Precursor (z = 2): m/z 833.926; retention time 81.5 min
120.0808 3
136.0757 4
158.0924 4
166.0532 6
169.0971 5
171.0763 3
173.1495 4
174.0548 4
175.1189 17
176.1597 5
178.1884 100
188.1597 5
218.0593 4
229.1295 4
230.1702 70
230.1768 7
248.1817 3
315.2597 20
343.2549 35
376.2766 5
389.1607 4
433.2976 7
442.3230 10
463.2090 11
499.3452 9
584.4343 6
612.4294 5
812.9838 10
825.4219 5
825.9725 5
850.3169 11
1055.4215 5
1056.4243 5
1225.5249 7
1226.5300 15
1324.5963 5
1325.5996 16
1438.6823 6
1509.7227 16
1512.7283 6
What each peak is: {"y1-NH3": 158.09, "y1": 175.12, "y2-NH3": 229.13, "intact tag": 230.17, "a1": 315.26, "b1": 343.25, "y3-NH3": 389.16, "b2": 442.32, "y4": 463.21, "b3": 499.35, "a4": 584.43, "b4": 612.43, "y7-NH3": 850.32, "y9": 1055.42, "y9 13C": 1056.42, "y11": 1225.52, "y12": 1324.60}
Sequence: [TMT6plex]-LVGITSW[Dioxidation]GEGC[Carbamidomethyl]AR (85%)
Formula: C68[13C]4H116N19[15N]O23S; Monoisotopic mass: 1665.8347 Da; Bonds covered: 6 of 12; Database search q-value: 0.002; Protein: Plasma kallikrein (KLKB1, P03952); Observed mass: 1665.837 Da

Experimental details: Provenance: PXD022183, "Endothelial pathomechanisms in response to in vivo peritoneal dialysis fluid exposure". The sample was obtained from Homo sapiens. The proteins underwent trypsin digestion. MS/MS on Q Exactive, fragmentation by HCD.